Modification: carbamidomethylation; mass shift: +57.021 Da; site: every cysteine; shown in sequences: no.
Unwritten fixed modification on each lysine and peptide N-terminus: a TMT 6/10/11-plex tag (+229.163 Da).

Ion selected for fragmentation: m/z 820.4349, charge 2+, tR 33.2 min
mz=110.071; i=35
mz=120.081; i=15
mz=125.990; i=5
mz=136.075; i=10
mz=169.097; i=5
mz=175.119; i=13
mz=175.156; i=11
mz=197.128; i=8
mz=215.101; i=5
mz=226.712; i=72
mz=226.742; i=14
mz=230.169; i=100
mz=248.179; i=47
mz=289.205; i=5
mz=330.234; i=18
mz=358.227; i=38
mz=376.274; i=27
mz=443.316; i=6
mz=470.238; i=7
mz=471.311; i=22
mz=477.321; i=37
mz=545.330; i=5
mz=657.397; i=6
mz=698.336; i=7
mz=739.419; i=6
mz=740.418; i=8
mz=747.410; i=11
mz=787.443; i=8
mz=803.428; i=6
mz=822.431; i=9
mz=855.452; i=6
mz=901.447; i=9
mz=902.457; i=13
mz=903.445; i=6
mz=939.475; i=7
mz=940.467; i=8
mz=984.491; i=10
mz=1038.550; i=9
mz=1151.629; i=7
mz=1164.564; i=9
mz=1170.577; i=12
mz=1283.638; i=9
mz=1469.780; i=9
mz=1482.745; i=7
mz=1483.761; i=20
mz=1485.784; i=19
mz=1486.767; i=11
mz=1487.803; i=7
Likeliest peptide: QLWEDFDTK
Assignment confidence: 99%
Mods: only the fixed ones
Chemical formula: C70[13C]8H116N14[15N]2O22
Error: -6.5 ppm
Residues the ladder does not order: W3-D5, F6-D7
Fragment matches: y(1) (376.27), y(2) (477.32), y(4) (739.42), b(1) (358.23), b(2) (471.31), a(1) (330.23), a(2) (443.32), imm F (120.08), tag ion (230.17)

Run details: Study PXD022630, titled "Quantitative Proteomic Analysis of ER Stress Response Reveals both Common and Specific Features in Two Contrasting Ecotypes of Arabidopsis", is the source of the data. organism=Arabidopsis thaliana. Recorded for this sample: material: whole seedlings. The digestion used trypsin. How were the spectra acquired? On Q Exactive, using HCD.